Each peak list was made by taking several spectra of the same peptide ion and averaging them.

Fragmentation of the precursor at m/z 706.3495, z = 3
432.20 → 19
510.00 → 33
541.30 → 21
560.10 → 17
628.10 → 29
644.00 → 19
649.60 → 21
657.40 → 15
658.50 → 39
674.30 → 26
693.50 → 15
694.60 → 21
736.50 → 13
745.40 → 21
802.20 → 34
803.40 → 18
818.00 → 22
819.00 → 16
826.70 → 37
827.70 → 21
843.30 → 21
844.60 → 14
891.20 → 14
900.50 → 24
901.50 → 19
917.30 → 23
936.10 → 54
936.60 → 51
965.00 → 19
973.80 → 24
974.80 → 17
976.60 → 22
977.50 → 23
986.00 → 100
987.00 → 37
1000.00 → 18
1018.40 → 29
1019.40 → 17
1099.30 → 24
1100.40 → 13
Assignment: VAFFYSSPTVTDQNQWVK (secure, 99%)
PTMs: none
Intensity explained: 56%
Protein match: Autoinducer 2-binding protein LsrB (lsrB, P76142)
Location: 155-172
Order taken from the database: V1-A2, S6-V10, D12-Q13
Ions assigned: 986.00: b17++, 936.10: b16++, 658.50: y11++ or b12++, 826.70: y14++, 802.20: y6 or b7, 1018.40: y8, 628.10: b5, 674.30: y5, 973.80: y16++, 900.50: y15++, 1099.30: b10, 917.30: y7, 541.30: b10-H2O++, 843.30: b15++, 745.40: y13++, 432.20: y3, 1019.40: y8 isotope, 560.10: y4, 1100.40: b10 isotope

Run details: This sample is of Escherichia coli origin. The technique used to fragment the peptides was CID. Fragment masses are of low resolution, good to about 0.5 m/z.